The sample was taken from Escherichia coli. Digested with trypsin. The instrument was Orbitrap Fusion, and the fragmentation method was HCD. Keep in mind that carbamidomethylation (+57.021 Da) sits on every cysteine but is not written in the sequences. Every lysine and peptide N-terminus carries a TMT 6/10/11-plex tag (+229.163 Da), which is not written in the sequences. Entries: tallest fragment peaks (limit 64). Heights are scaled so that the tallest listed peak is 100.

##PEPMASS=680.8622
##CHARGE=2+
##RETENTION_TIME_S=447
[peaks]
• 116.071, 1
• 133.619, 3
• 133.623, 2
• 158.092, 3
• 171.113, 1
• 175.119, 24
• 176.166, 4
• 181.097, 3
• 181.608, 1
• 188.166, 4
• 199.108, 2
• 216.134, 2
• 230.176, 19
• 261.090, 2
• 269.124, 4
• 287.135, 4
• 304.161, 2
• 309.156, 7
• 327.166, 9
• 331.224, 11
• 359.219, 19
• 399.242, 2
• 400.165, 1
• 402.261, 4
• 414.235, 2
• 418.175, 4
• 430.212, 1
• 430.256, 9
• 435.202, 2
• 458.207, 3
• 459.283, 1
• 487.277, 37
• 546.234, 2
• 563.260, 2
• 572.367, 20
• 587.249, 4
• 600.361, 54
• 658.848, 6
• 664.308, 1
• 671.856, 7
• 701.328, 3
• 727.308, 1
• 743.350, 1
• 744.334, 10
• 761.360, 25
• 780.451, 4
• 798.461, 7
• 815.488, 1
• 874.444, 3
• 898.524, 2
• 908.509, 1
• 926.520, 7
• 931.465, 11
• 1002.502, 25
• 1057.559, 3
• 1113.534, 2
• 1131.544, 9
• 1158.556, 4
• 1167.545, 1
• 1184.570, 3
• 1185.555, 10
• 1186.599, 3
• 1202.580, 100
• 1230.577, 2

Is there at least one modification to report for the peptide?
Negative.

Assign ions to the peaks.
175.12 y1 +R
304.16 y2 +E
435.20 y3 +M
563.26 y4 +Q
664.31 y5 +T
761.36 y6 +P
874.44 y7 +I
931.47 y8 +G
1002.50 y9 +A
600.36 b4
798.46 b6 +PT
926.52 b7 +Q
1057.56 b8 +M
1186.60 b9 +E
158.09 y1-NH3
287.14 y2-NH3
418.18 y3-NH3
546.23 y4-NH3
743.35 y6-H2O
744.33 y6-NH3
780.45 b6-H2O
908.51 b7-H2O
898.52 a7
671.86 prec-H2O 2+
171.11 internal-GI
181.10 internal-PT-H2O
199.11 internal-PT
261.09 internal-ME
309.16 internal-PTQ-H2O
327.17 internal-PTQ
458.21 internal-PTQM
587.25 internal-PTQME

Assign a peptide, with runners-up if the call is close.
EAGIPTQMER
Estimated probability: 99%